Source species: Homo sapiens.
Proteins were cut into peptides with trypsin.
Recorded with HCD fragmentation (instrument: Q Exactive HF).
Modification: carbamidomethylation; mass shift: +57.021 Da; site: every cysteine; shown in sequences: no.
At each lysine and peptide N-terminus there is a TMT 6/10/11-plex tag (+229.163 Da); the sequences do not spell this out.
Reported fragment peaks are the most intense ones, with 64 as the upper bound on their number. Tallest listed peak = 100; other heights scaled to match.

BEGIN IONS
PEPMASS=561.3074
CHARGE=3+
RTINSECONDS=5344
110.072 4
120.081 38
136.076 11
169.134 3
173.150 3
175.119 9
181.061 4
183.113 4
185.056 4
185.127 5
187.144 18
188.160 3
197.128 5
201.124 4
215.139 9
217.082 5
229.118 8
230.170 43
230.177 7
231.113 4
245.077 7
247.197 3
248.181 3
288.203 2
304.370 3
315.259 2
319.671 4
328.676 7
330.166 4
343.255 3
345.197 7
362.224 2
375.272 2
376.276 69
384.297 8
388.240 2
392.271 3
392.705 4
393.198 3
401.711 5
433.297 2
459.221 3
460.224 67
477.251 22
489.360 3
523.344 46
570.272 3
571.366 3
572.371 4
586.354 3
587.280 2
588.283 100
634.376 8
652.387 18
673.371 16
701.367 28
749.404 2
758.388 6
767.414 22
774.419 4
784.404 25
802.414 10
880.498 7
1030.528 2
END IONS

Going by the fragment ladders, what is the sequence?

A neutral mass of 1680.900 Da follows from the precursor at m/z 561.3074 with charge 3+.

y ions, from the C-terminus, starting at water plus a proton (19.018):
y1 376.276: +357.258 = K(+229.16)
y2 523.344: +147.068 = F
y3 652.387: +129.043 = E
y4 767.414: +115.027 = D
y5 880.498: +113.084 = L/I
The last y ion falls 801.41 short of MH+, which corresponds to a stretch that the mass alone does not identify

The b series goes from the N-terminus, and its starting value is a proton (1.007):
b1 345.197: +344.190 = D with the terminal +229.16
b2 460.224: +115.027 = D
b3 588.283: +128.059 = Q
b4 701.367: +113.084 = L/I
b5 802.414: +101.047 = T
b7 1030.528: +228.114 = a gap that may be D + L/I, or E + V (this step gives no order)
MH+ less water exceeds the last b ion by 633.37, corresponding to a stretch that the mass alone does not identify

Matched peptide: DDQITLDEFK. Calculated mass: 1680.898 Da. Telling L from I takes more than these masses.

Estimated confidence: firm
Fragment matches:
F immonium	120.081
IT-CO internal	187.144
IT-H2O internal	197.128
LD-CO internal	201.124
IT internal	215.139
DE-CO internal	217.082
LD internal	229.118
intact tag	230.170
DE internal	245.077
TLD internal	330.166
b1	345.197
y1	376.276
b2	460.224
y2	523.344
b3-H2O	570.272
b3	588.283
y3-H2O	634.376
y3	652.387
a4	673.371
b4	701.367
y4-H2O	749.404
y4	767.414
a5	774.419
b5-H2O	784.404
b5	802.414
y5	880.498
b7	1030.528